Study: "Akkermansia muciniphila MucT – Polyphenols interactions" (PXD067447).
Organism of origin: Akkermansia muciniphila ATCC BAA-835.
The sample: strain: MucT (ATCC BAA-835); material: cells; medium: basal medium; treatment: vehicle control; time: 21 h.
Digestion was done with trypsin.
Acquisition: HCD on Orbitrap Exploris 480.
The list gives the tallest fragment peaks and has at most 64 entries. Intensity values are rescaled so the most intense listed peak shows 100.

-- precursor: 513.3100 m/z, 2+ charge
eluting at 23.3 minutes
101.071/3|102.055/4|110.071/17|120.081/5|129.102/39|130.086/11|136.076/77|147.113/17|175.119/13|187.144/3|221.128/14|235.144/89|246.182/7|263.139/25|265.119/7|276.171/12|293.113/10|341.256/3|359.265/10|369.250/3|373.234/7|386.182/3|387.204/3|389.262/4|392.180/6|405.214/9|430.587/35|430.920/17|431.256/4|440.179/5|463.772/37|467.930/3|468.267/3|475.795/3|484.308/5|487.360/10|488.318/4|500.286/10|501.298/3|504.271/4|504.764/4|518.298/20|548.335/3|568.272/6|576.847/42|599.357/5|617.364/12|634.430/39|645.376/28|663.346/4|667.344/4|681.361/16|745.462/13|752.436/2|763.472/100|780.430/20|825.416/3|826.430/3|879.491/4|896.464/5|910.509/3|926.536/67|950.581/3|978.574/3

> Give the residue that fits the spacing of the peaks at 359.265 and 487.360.
The gap is 128.095, which matches lysine (K), residue mass 128.095.

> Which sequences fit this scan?
VYEFKIVK, probable, 90%

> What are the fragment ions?
E immonium = 102.055; F immonium = 120.081; y1-H2O = 129.102; y1-NH3 = 130.086; Y immonium = 136.076; y1 = 147.113; a2 = 235.144; y2 = 246.182; b2 = 263.139; int(YE-CO) = 265.119; int(FK) = 276.171; int(YE) = 293.113; y3-H2O = 341.256; y3 = 359.265; y6-H2O++ = 373.234; int(EFK-H2O) = 387.204; b3 = 392.180; int(EFK) = 405.214; int(YEF) = 440.179; y7++ = 463.772; y4 = 487.360; int(EFKI) = 518.298; y5 = 634.430; b5 = 667.344; y6-H2O = 745.462; a6 = 752.436; y6 = 763.472; b6 = 780.430; b7 = 879.491; y7 = 926.536

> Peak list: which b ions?
b2, b3, b5, b6 and b7.

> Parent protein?
30S ribosomal protein S1 (Amuc_0247, B2UME1), residues 145 to 152.

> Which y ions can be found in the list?
y1, y2, y3, y4, y5, y6 and y7.